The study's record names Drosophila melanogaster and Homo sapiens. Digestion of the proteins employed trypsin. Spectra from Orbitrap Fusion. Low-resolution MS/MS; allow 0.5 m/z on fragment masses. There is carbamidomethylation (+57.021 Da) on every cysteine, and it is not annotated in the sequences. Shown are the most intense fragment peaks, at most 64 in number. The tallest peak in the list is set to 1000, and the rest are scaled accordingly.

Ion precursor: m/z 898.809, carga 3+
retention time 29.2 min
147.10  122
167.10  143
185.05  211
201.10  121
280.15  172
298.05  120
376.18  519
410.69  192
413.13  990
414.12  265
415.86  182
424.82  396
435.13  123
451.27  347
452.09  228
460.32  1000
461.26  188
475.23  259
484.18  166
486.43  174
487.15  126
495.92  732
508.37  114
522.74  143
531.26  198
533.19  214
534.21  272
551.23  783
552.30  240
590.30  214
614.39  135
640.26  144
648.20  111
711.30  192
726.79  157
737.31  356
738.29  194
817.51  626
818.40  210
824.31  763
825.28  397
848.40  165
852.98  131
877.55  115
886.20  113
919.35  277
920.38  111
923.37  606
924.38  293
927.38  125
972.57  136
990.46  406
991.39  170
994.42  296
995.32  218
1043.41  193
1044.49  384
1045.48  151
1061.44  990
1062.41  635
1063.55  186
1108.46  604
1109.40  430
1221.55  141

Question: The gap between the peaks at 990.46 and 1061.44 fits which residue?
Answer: The gap equals 70.98 and corresponds to alanine (A), which has a residue mass of 71.04.

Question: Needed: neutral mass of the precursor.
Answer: Neutral mass: 2693.405 Da; formula: (m/z − 1.00728) × 3.

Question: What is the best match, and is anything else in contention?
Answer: {"QSVHVPTVAAAPSIDINAVSFDVTQK": "confident, 99%"}

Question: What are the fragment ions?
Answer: 460.32: b9++, 1061.44: b11+, 551.23: b5+, 824.31: y7+, 495.92: b10++, 1062.41: b11+ iso1, 817.51: y15++, 923.37: y8+, 1108.46: y10+, 376.18: y3+, 1109.40: y10+ iso1, 990.46: b10+, 825.28: y7+ iso1, 424.82: b8++, 737.31: y6+, 994.42: y9+, 924.38: y8+ iso1, 919.35: b9+, 534.21: b5-NH3+, 475.23: y4+, 552.30: b5+ iso1, 995.32: y9+ iso1, 533.19: b5-H2O+, 590.30: y5+, 531.26: b11++, 738.29: y6+ iso1, 991.39: b10+ iso1, 848.40: b8+, 1221.55: y11+, 614.39: b13-H2O++, 852.98: y16++, 435.13: b4-NH3+, 147.10: y1+, 298.05: b3-NH3+, 877.55: b18-H2O++, 648.20: b6+, 920.38: b9+ iso1

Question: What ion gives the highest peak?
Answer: At m/z 460.32 the ion is b9++, which denotes the first 9 residues (QSVHVPTVA), charge 2+.